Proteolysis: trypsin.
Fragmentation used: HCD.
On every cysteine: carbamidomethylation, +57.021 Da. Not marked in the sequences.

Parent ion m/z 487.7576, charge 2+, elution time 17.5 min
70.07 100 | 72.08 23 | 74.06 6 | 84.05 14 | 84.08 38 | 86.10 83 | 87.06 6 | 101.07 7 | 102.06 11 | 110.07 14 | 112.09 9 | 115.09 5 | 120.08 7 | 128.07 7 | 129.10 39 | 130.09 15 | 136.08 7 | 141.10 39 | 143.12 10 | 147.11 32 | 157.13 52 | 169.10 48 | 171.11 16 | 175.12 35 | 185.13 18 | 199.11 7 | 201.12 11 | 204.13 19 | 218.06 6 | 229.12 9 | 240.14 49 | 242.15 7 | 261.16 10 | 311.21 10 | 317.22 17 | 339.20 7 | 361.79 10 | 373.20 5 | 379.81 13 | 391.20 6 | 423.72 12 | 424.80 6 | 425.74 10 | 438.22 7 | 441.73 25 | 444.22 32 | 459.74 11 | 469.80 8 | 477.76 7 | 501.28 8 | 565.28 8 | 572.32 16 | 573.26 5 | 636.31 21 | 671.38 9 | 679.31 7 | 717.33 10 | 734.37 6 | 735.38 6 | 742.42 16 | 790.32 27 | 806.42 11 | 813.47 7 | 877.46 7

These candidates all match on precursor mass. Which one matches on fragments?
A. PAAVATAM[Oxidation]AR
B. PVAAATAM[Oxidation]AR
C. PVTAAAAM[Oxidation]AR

A - PAAVATAM[Oxidation]AR. b and y ion matches: 9 for A, 5 for B and 2 for C.

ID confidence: firm
Peak identities:
- 70.07: imm. P
- 240.14: b3
- 169.10: b2
- 141.10: a2
- 175.12: y1
- 72.08: imm. V
- 636.31: y6
- 572.32: y6-64
- 742.42: y8-64
- 806.42: y8
- 311.21: a4
- 112.09: imm. R-17
- 671.38: y7-64
- 565.28: y5
- 501.28: y5-64
- 813.47: y9-64
- 339.20: b4
- 877.46: y9
- 242.15: internal-AAV
- 74.06: imm. T
- 735.38: y7